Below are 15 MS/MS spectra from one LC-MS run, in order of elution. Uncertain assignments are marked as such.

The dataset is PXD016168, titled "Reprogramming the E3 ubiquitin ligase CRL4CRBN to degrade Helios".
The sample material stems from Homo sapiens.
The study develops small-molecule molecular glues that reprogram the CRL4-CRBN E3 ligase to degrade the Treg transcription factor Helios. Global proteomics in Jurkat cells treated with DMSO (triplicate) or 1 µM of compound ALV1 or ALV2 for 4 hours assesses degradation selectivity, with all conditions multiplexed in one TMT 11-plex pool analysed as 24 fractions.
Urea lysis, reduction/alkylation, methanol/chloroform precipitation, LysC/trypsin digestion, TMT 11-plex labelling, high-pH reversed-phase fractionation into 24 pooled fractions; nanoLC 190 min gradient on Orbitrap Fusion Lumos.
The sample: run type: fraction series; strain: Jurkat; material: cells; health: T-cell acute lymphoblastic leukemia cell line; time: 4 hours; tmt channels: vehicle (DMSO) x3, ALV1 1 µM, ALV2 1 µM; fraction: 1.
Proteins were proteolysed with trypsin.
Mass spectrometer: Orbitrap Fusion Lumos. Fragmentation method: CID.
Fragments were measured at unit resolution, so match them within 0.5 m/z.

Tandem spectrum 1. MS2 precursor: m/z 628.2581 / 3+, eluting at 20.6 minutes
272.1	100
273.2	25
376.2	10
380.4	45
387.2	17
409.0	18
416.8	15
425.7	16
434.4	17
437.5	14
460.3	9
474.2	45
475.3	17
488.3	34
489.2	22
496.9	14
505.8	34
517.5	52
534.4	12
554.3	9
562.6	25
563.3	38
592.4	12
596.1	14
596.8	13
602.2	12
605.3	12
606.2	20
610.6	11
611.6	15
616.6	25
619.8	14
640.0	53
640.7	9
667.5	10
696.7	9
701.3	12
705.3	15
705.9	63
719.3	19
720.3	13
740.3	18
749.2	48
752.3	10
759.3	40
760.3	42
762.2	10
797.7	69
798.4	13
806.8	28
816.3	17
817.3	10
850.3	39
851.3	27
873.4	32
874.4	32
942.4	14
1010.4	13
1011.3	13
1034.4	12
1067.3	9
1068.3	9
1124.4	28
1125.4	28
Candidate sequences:
  [TMT6plex]-DDGDSMC[Carbamidomethyl]GGPGMSDPR (confidence 99%)
Precursor error: +1.6 ppm
Labelled peaks: 272.1 = y2, 380.4 = y7++, 387.2 = y3, 409.0 = y8++, 437.5 = y9++, 460.3 = b2, 474.2 = y4, 475.3 = y4 iso1, 517.5 = y10++, 534.4 = b8++, 605.3 = y5, 611.6 = b10++, 640.0 = b11++, 701.3 = b5-H2O, 705.3 = b12++, 719.3 = b5, 749.2 = b13++, 759.3 = y7, 806.8 = b14++, 816.3 = y8, 817.3 = y8 iso1, 850.3 = b6, 851.3 = b6 iso1, 873.4 = y9, 1010.4 = b7, 1067.3 = b8, 1124.4 = b9

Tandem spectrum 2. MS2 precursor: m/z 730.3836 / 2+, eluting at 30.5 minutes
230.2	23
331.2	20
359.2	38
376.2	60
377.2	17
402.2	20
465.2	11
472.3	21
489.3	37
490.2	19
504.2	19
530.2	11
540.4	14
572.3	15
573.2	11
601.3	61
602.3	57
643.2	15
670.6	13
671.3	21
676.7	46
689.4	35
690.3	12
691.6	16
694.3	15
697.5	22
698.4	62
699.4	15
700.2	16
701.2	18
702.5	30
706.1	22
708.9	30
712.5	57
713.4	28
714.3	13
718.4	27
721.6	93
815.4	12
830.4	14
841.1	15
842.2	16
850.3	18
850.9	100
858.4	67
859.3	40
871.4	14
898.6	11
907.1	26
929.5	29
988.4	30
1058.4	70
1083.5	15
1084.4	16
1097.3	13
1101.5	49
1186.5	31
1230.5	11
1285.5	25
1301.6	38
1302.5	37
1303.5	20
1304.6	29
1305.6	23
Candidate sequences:
  [TMT6plex]-ELEQEAEQVR (confidence 99%)
Precursor error: +0.6 ppm
Labelled peaks: 331.2 = a1, 359.2 = b1, 402.2 = y3, 472.3 = b2, 601.3 = b3, 602.3 = y5, 721.6 = parent-H2O++, 830.4 = a5, 858.4 = b5, 929.5 = b6, 988.4 = y8, 1058.4 = b7, 1083.5 = y9-H2O, 1084.4 = y9-NH3, 1101.5 = y9, 1186.5 = b8, 1285.5 = b9

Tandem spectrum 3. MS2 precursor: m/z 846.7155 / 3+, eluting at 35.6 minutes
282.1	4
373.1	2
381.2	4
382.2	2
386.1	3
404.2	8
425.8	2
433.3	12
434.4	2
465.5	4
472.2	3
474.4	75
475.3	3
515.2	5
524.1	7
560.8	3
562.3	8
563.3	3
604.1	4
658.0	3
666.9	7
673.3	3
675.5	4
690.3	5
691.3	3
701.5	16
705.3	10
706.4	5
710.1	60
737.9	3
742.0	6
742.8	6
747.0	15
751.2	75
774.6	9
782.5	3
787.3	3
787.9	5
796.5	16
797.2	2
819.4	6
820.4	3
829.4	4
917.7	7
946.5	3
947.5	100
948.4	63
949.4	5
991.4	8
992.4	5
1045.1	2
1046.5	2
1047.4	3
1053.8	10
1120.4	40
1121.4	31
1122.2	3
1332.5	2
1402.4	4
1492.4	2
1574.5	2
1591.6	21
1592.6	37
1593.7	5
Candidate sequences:
  [TMT6plex]-DC[Carbamidomethyl]TVNGDEPDC[Carbamidomethyl]VPC[Carbamidomethyl]QEGK[TMT6plex] (confidence 99%)
Precursor error: +0.3 ppm
Labelled peaks: 425.8 = y5++, 433.3 = y2, 434.4 = y2 iso1, 474.4 = y6++, 562.3 = y3, 563.3 = y3 iso1, 666.9 = b10++, 690.3 = y4, 691.3 = y4 iso1, 701.5 = y10-NH3++, 705.3 = b4, 706.4 = b4 iso1, 710.1 = y10++, 737.9 = b11-H2O++, 747.0 = b11++, 774.6 = y11++, 787.3 = b12-H2O++, 796.5 = b12++, 819.4 = b5, 820.4 = b5 iso1, 947.5 = y6, 948.4 = y6 iso1, 991.4 = b7, 992.4 = b7 iso1, 1046.5 = y7, 1053.8 = b16++, 1120.4 = b8, 1121.4 = b8 iso1, 1332.5 = b10, 1492.4 = b11, 1591.6 = b12

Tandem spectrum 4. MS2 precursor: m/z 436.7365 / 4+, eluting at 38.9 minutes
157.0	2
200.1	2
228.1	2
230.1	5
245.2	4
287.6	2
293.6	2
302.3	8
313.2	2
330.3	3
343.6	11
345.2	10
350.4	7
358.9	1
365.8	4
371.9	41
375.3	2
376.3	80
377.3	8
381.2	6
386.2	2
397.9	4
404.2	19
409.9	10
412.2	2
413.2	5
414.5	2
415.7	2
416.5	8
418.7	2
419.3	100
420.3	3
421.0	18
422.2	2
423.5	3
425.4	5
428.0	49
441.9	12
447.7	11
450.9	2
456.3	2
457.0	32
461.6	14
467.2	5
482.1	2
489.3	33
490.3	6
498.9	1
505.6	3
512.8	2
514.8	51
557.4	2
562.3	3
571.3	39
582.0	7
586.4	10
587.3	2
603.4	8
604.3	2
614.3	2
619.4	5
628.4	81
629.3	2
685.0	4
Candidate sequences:
  [TMT6plex]-DHHFDM[Oxidation]INIK[TMT6plex] (confidence 99%)
Precursor error: -0.6 ppm
Labelled peaks: 343.6 = b6+++, 345.2 = b1, 376.3 = y1, 377.3 = y1 iso1, 419.3 = b8+++, 457.0 = b9+++, 461.6 = y9-H2O+++ or y9-NH3+++, 489.3 = y2, 490.3 = y2 iso1, 514.8 = b6++, 571.3 = b7++, 586.4 = y3-NH3, 587.3 = y3-NH3 iso1, 603.4 = y3, 604.3 = y3 iso1, 628.4 = b8++, 685.0 = b9++

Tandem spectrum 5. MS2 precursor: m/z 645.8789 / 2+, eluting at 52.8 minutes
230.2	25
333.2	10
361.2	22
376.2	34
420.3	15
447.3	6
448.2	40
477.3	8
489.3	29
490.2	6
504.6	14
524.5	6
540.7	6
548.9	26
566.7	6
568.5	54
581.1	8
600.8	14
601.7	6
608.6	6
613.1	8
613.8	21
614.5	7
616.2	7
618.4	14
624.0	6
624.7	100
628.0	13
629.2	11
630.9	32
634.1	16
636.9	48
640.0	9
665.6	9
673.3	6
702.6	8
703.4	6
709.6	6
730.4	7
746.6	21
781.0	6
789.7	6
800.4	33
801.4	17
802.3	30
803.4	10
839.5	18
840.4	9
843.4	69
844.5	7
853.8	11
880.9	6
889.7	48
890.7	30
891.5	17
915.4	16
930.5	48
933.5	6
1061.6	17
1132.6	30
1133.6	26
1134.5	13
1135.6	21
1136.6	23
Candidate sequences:
  [TMT6plex]-MSPQELK[TMT6plex] (confidence 99%)
Precursor error: +1.0 ppm
Labelled peaks: 333.2 = a1, 361.2 = b1, 376.2 = y1, 420.3 = a2, 448.2 = b2, 489.3 = y2, 490.2 = y2 iso1, 618.4 = y3, 636.9 = parent-H2O++, 673.3 = b4, 746.6 = y4, 802.3 = b5, 803.4 = b5 iso1, 843.4 = y5, 844.5 = y5 iso1, 915.4 = b6, 930.5 = y6

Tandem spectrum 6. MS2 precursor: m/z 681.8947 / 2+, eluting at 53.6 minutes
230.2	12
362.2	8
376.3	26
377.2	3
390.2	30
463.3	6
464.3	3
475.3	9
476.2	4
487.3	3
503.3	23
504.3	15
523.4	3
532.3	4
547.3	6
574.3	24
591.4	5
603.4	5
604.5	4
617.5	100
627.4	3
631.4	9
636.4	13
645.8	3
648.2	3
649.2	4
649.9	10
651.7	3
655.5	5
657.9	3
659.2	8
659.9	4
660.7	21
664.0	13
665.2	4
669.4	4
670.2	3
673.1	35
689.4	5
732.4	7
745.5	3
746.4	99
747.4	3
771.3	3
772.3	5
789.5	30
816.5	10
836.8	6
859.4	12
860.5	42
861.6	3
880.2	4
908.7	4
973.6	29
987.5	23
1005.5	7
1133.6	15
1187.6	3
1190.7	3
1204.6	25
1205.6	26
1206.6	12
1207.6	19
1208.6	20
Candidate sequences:
  [TMT6plex]-C[Carbamidomethyl]IAGDLQK[TMT6plex] (confidence 99%)
Precursor error: +0.4 ppm
Labelled peaks: 362.2 = a1, 376.3 = y1, 377.2 = y1 iso1, 390.2 = b1, 475.3 = a2, 503.3 = b2, 504.3 = y2, 574.3 = b3, 603.4 = a4, 617.5 = y3, 631.4 = b4, 673.1 = parent-H2O++, 732.4 = y4, 746.4 = b5, 747.4 = b5 iso1, 789.5 = y5, 859.4 = b6, 860.5 = y6, 861.6 = y6 iso1, 973.6 = y7, 987.5 = b7

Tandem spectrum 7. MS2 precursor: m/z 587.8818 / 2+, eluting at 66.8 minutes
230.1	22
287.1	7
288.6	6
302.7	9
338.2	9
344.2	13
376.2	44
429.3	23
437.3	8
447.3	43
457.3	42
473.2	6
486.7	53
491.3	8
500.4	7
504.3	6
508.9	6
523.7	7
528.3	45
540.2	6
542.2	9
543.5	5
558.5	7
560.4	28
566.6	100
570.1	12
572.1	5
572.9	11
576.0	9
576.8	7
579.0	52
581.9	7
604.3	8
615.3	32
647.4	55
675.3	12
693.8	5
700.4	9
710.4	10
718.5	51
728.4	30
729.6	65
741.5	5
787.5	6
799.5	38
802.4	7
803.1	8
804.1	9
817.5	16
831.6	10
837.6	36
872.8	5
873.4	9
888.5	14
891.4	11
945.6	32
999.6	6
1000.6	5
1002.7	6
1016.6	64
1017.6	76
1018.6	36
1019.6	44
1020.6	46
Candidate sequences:
  [TMT6plex]-GGLASLAK[TMT6plex] (confidence 99%)
Precursor error: +0.3 ppm
Labelled peaks: 287.1 = b1, 344.2 = b2, 376.2 = y1, 429.3 = a3 or y2-H2O, 447.3 = y2, 457.3 = b3, 500.4 = a4, 528.3 = b4, 560.4 = y3, 579.0 = parent-H2O++, 615.3 = b5, 647.4 = y4, 700.4 = y5-H2O or a6, 710.4 = b6-H2O, 718.5 = y5, 728.4 = b6, 799.5 = b7, 831.6 = y6, 888.5 = y7

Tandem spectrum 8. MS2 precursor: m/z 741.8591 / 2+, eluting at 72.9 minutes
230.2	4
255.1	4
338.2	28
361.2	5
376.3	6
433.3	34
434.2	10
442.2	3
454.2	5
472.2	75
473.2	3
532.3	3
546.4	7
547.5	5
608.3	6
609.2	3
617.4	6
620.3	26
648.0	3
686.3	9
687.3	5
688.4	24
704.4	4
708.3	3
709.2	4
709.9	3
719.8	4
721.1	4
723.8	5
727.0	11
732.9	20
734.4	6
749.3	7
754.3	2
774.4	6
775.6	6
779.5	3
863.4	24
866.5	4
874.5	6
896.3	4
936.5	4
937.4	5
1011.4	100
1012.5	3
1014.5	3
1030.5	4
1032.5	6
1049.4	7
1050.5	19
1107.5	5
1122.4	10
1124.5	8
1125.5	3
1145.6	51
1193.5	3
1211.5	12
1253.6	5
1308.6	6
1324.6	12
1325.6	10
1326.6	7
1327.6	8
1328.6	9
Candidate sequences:
  [TMT6plex]-MGSDEFDISPR (confidence 99%)
Precursor error: +0.9 ppm
Labelled peaks: 255.1 = y2-NH3, 361.2 = b1, 454.2 = y4-H2O, 472.2 = y4, 473.2 = y4 iso1, 620.3 = b4, 732.9 = parent-H2O++, 734.4 = y6, 749.3 = b5, 863.4 = y7, 896.3 = b6, 1011.4 = b7, 1012.5 = b7 iso1, 1122.4 = y10, 1124.5 = b8, 1125.5 = b8 iso1, 1193.5 = b9-H2O, 1211.5 = b9, 1308.6 = b10

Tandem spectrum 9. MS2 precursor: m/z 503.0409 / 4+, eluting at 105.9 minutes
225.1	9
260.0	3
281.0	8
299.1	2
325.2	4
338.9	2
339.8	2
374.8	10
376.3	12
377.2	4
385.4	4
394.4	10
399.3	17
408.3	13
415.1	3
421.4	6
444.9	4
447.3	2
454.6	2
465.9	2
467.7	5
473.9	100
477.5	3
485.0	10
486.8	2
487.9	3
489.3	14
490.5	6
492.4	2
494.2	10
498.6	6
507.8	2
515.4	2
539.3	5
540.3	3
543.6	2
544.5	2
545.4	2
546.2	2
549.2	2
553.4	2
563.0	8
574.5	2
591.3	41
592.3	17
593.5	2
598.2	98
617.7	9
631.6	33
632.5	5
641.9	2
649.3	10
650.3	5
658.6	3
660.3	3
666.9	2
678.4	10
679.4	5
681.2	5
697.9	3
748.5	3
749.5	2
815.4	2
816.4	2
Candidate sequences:
  [TMT6plex]-VFDSHPVLHVC[Carbamidomethyl]LK[TMT6plex] (confidence 99%)
Precursor error: +0.6 ppm
Labelled peaks: 374.8 = y4++, 376.3 = y1, 377.2 = y1 iso1, 399.3 = y8+++ or b5-H2O++, 408.3 = b5++, 473.9 = y10+++, 489.3 = y2, 563.0 = b8++, 591.3 = b3, 592.3 = b3 iso1, 598.2 = y8++, 631.6 = b9++, 649.3 = y3, 678.4 = b4, 679.4 = b4 iso1, 748.5 = y4, 815.4 = b5

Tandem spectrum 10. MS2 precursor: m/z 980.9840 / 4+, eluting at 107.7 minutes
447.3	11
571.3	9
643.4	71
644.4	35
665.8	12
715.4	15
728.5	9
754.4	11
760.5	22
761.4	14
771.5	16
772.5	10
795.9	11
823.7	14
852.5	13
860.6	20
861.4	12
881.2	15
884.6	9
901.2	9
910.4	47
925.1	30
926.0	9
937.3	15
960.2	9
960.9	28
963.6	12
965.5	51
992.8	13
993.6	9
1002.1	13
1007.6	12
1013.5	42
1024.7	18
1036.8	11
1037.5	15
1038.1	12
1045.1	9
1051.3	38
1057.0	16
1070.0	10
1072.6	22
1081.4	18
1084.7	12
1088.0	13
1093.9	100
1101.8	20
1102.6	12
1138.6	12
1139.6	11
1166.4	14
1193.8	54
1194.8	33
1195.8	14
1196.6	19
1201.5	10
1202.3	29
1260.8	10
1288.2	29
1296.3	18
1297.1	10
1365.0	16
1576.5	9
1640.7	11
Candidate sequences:
  [TMT6plex]-LEGADHSC[Carbamidomethyl]TM[Oxidation]GDAEEAQIDDEAHPVLLQPVAK[TMT6plex] (confidence 99%)
Precursor error: +2.4 ppm
Labelled peaks: 447.3 = y2, 643.4 = y4, 644.4 = y4 iso1, 715.4 = b5, 754.4 = y5-NH3, 760.5 = b12++, 771.5 = y5, 772.5 = y5 iso1, 823.7 = y13++, 852.5 = b6, 860.6 = b14++, 881.2 = y14++, 884.6 = y6, 910.4 = b23+++, 925.1 = b15++, 1013.5 = b26+++, 1024.7 = b17++, 1037.5 = y17++, 1051.3 = b27+++, 1081.4 = b8-H2O or b18++, 1093.9 = b28+++, 1101.8 = y18++, 1138.6 = b19++, 1166.4 = y19++, 1193.8 = y9, 1194.8 = y9 iso1, 1260.8 = b21++, 1296.3 = b22++, 1365.0 = b23++

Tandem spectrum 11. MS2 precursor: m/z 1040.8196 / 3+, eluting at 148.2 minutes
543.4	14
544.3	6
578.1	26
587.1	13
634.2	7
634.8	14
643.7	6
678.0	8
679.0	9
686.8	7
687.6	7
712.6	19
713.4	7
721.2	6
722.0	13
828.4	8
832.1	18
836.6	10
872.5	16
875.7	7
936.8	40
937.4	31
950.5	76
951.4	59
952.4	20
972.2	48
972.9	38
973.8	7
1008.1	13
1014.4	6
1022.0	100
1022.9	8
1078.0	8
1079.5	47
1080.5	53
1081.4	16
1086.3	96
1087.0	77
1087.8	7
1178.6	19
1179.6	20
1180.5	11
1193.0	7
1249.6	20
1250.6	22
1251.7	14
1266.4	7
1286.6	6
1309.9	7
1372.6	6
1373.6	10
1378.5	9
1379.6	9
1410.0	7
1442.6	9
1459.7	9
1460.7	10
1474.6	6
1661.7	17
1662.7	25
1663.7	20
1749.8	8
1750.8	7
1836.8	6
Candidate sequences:
  [TMT6plex]-EHNSMWASLSSPDAEAVEPDFSSIER (confidence 99%)
Precursor error: +0.8 ppm
Labelled peaks: 543.4 = b7++, 587.1 = b8++, 686.8 = b10++, 828.4 = b5, 836.6 = b13++, 936.8 = b15++, 950.5 = y8, 951.4 = y8 iso1, 972.2 = b16++, 1014.4 = b6, 1079.5 = y9, 1086.3 = b18++, 1178.6 = y10, 1249.6 = y11, 1372.6 = b10, 1378.5 = y12, 1379.6 = y12 iso1, 1442.6 = b11-NH3, 1459.7 = b11, 1460.7 = b11 iso1, 1661.7 = y15

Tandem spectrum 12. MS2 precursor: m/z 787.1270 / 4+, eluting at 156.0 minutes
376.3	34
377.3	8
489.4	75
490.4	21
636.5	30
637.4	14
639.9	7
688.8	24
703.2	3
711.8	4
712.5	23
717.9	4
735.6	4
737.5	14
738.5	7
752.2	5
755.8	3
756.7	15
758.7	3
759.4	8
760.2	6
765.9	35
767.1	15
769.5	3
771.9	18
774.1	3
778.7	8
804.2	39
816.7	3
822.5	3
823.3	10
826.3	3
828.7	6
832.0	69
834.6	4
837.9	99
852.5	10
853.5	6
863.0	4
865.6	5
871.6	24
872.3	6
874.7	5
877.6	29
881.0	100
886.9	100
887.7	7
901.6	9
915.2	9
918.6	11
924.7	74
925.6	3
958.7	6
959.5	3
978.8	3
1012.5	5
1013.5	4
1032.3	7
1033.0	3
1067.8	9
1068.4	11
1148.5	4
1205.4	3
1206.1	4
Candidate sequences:
  [TMT6plex]-LFEFM[Oxidation]HETHDGVQDMAC[Carbamidomethyl]DTFIK[TMT6plex] (confidence 55%)
  [TMT6plex]-LFEFMHETHDGVQDM[Oxidation]AC[Carbamidomethyl]DTFIK[TMT6plex] (confidence 35%)
Labelled peaks, assuming the first: 376.3 = y1, 377.3 = y1 iso1, 489.4 = y2, 636.5 = y3, 637.4 = y3 iso1, 737.5 = y4, 738.5 = y4 iso1, 834.6 = y5-H2O, 852.5 = y5, 853.5 = y5 iso1, 1067.8 = b16++

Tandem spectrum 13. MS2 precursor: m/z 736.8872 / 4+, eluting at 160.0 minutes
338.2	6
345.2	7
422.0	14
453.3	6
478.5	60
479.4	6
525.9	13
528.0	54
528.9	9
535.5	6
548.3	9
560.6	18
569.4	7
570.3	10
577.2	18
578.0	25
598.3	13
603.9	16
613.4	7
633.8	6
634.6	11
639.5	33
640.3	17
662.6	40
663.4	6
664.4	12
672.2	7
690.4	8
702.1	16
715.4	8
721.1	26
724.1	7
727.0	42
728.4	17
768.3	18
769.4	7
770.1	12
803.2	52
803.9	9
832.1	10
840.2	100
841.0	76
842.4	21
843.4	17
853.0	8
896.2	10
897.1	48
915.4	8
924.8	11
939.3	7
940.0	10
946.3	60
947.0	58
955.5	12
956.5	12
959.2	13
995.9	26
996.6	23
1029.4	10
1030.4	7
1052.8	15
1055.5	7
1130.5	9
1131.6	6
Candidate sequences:
  [TMT6plex]-DPQSGQLVVIPSDHLPHFAELMER (confidence 90%)
Precursor error: +2.8 ppm
Labelled peaks: 345.2 = b1, 478.5 = b7++, 528.0 = y13+++ or b8++, 548.3 = y4, 560.6 = y14+++, 570.3 = b3, 598.3 = y15+++, 664.4 = y17+++, 690.4 = y11++, 840.2 = y14++, 842.4 = b6, 946.3 = y16++, 955.5 = b7, 995.9 = y17++

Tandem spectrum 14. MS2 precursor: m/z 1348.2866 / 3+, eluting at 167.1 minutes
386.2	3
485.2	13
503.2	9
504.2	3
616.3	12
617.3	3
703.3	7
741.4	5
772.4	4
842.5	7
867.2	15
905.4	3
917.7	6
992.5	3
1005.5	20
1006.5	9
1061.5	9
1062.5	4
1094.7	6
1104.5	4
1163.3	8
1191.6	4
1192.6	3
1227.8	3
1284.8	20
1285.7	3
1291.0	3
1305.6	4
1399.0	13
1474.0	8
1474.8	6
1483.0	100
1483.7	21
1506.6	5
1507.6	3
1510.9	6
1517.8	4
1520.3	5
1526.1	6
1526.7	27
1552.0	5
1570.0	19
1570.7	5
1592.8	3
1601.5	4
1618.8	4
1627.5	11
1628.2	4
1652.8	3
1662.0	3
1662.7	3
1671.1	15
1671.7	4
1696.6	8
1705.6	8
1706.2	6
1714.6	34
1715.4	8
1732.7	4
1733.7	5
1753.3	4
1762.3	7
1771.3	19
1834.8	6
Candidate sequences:
  [Acetyl]-METVISSDSSPAVENEHPQETPESNNSVYTSFMK[TMT6plex] (confidence 99%)
Precursor error: +2.0 ppm
Labelled peaks: 386.2 = b3-H2O, 485.2 = b4-H2O, 503.2 = b4, 504.2 = b4 iso1, 616.3 = b5, 617.3 = b5 iso1, 703.3 = b6, 741.4 = y4, 772.4 = b7-H2O, 842.5 = y5, 867.2 = y13++, 905.4 = b8, 917.7 = y14++, 992.5 = b9, 1005.5 = y6, 1006.5 = y6 iso1, 1061.5 = b10-H2O, 1062.5 = b10-H2O iso1, 1094.7 = y17++, 1104.5 = y7, 1163.3 = y18++, 1191.6 = y8, 1192.6 = y8 iso1, 1227.8 = y19++, 1284.8 = y20++, 1305.6 = y9, 1399.0 = y22++, 1474.0 = y24-H2O++ or y24-NH3++, 1483.0 = y24++, 1570.0 = y26++, 1627.5 = y27++, 1671.1 = y28++, 1705.6 = y29-H2O++, 1714.6 = y29++, 1732.7 = y13, 1733.7 = y13 iso1, 1771.3 = y30++, 1834.8 = b33++

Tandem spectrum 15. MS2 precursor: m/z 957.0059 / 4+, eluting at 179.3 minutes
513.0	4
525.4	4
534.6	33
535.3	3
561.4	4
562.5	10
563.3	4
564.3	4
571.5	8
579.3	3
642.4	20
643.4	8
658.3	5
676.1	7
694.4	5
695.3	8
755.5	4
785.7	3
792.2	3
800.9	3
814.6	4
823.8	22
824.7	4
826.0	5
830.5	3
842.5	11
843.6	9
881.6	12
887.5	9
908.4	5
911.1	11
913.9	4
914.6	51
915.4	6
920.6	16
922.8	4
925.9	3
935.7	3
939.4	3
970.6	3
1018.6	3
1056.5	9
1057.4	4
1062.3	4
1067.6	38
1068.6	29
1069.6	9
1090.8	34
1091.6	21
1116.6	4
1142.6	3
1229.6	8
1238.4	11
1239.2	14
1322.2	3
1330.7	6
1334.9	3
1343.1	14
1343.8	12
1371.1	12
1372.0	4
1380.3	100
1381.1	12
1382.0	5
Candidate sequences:
  [TMT6plex]-SGHFPWTVPSQEYSHPLPPTPSVPQSLPSLAVR (confidence 90%)
Precursor error: +1.5 ppm
Labelled peaks: 534.6 = y10++, 571.5 = b8++, 642.4 = y6, 643.4 = y6 iso1, 658.3 = b4, 823.8 = y16++, 842.5 = y8, 970.6 = y9, 1067.6 = y10, 1068.6 = y10 iso1, 1090.8 = b17++, 1229.6 = b20-NH3++ or b20-H2O++, 1238.4 = b20++ or b9, 1343.1 = y25++, 1371.1 = b23-H2O++ or b23-NH3++